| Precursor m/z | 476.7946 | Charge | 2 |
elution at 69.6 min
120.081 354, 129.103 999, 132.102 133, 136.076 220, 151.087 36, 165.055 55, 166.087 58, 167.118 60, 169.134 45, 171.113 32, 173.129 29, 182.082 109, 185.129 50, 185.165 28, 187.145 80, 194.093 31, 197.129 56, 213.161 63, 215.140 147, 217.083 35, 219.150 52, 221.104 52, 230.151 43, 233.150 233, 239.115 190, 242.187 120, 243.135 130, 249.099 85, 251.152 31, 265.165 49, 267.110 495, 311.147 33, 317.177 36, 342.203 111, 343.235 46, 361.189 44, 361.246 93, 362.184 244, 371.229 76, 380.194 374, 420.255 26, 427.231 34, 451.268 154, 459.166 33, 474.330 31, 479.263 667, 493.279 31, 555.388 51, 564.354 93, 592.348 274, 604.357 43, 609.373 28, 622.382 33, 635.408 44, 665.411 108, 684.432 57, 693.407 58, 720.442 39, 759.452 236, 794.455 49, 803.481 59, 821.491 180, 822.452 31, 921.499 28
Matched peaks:
- y1+ +L, 132.102
- y2+ +T, 233.150
- y3+ +K, 361.246
- y4+ +I, 474.330
- b2+ +HE, 267.110
- b3+ +L, 380.194
- b4+ +V, 479.263
- b5+ +I, 592.348
- b6+ +K, 720.442
- b7+ +T, 821.491
- y2-H2O+, 215.140
- y3-H2O+, 343.235
- y5-H2O+, 555.388
- b2-H2O+, 249.099
- b3-H2O+, 362.184
- b7-H2O+, 803.481
- a2+, 239.115
- a4+, 451.268
- a5+, 564.354
- internal-LV-CO, 185.165
- internal-LV, 213.161
- internal-KT, 230.151
- internal-IK, 242.187
- internal-EL, 243.135
- internal-ELV, 342.203
Assignment: HELVIKTL (99%)
Modified residues: none | Precursor mass error: -0.7 ppm | Explained intensity: 54% | Bond coverage: 6 of 7 | Source protein: Regulator of MON1-CCZ1 complex (RMC1, Q96DM3) | Protein positions: 502-509 | Organism: Homo sapiens | Residues whose order the peaks leave open: H1-E2

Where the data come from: Organism: Homo sapiens. Sample details: material: lung tumor tissue; clinical group: non-small cell lung carcinoma; extract: MHC class I immunoprecipitation (W6/32), eluted peptides. Digestion protocol: none (no protease). Which instrument? orbitrap.